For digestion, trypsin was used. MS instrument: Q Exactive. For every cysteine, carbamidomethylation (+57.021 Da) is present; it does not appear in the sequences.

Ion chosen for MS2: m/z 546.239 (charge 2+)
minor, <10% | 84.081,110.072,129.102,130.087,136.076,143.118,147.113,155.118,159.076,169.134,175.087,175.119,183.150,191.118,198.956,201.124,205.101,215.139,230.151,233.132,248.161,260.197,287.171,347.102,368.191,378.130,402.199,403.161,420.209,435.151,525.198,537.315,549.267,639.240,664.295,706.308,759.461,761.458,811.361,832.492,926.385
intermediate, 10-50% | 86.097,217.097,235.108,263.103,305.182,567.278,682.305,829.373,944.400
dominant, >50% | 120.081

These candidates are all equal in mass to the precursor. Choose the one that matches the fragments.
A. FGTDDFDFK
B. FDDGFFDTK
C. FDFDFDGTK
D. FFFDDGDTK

Candidate C. Series b and y, matched ions: 3 for A, 7 for B, 10 for C and 4 for D.

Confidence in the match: 99%
Peaks accounted for:
147.11  y1 +K
248.16  y2 +T
305.18  y3 +G
420.21  y4 +D
567.28  y5 +F
682.31  y6 +D
829.37  y7 +F
944.40  y8 +D
263.10  b2 +FD
525.20  b4 +FD
129.10  y1-H2O
130.09  y1-NH3
230.15  y2-H2O
287.17  y3-H2O
402.20  y4-H2O
549.27  y5-H2O
664.30  y6-H2O
811.36  y7-H2O
926.39  y8-H2O
235.11  a2
159.08  internal GT
378.13  internal DFD
435.15  internal DFDG
84.08  K-NH3 immonium
120.08  F immonium